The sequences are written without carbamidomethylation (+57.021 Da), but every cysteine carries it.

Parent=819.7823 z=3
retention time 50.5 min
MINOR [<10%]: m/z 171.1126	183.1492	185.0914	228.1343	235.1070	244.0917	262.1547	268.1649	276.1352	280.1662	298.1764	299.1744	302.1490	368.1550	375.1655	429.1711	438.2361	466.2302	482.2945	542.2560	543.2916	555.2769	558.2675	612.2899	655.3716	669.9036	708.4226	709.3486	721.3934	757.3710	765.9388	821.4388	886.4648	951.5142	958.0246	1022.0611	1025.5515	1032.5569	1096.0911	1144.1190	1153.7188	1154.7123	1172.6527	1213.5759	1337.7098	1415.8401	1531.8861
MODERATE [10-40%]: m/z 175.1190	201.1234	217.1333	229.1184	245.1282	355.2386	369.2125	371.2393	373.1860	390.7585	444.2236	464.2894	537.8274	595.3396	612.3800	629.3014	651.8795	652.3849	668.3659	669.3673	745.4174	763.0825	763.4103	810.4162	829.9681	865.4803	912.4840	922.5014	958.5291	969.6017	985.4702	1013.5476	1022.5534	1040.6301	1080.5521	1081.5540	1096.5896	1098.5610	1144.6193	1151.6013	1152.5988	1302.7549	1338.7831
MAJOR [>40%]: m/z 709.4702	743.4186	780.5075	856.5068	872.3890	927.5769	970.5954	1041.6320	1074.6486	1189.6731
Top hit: GLPFQANAQDIIN[+0.9840]FFAPLKPVR, probability 99%
Modified residues: deamidation on N13; Elemental formula: C116H177N29O30; Monoisotopic mass: 2456.3216 Da; Mass error: +1.4 ppm; From protein: G-rich sequence factor 1 (GRSF1, Q12849); Protein positions: 407-428
Peaks accounted for: b2 = 171.1126, y1 = 175.1190, b3 = 268.1649, y6^2+ = 355.2386, y3 = 371.2393, internal PFQ = 373.1860, y7^2+ = 390.7585, internal NAQD = 429.1711, internal PFQA = 444.2236, y8^2+ = 464.2894, y9^2+ = 537.8274, b5 = 543.2916, internal PFQAN = 558.2675, y10^2+ = 595.3396, internal PFQANA = 629.3014, y11^2+ = 651.8795, y11^2+ isotope = 652.3849, y12^2+ = 708.4226, y6 = 709.4702, y20^3+ = 763.0825, y20^3+ isotope = 763.4103, y13^2+ = 765.9388, y7 = 780.5075, y14^2+ = 829.9681, y15^2+ = 865.4803, y16^2+ = 922.5014, y8 = 927.5769, y17^2+ = 958.0246, y18-NH3^2+ = 1013.5476, y18^2+ = 1022.0611, y9 = 1074.6486, y20^2+ = 1144.1190, y10-NH3 = 1172.6527, y10 = 1189.6731, y11 = 1302.7549, y12 = 1415.8401

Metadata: Source organism: Homo sapiens. The sample: run type: fraction series; strain: Hep3B; material: cells; health: hepatocellular carcinoma; method: Q Exactive, data-dependent LC-MS/MS; fraction: fraction 19. Note that fragmentation was by HCD.